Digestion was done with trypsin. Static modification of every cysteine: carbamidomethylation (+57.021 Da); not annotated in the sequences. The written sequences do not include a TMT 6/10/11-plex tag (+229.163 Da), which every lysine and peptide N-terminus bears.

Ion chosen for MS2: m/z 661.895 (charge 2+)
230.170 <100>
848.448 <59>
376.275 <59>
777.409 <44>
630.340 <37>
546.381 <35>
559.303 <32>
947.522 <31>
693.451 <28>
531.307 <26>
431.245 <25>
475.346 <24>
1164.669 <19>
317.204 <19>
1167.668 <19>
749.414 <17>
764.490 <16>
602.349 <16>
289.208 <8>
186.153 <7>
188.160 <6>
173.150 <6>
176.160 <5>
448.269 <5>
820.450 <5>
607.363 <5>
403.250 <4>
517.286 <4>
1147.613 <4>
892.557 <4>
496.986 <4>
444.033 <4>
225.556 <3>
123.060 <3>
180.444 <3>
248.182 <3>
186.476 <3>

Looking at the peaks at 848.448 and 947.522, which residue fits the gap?
The gap amounts to 99.074; the matching residue is valine (V) at residue mass 99.068.

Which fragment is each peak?
mz,ion
376.275,y1
475.346,y2
546.381,y3
693.451,y4
764.490,y5
892.557,y6
317.204,b1
431.245,b2
559.303,b3
630.340,b4
777.409,b5
848.448,b6
947.522,b7
289.208,a1
403.250,a2
531.307,a3
602.349,a4
749.414,a5
820.450,a6
230.170,tag ion

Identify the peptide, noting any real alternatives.
SNQAFAVK (0.99)

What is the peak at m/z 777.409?
m/z 777.409 is assigned as b5, that is, the first 5 residues (SNQAF), charge 1+.

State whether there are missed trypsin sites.
No.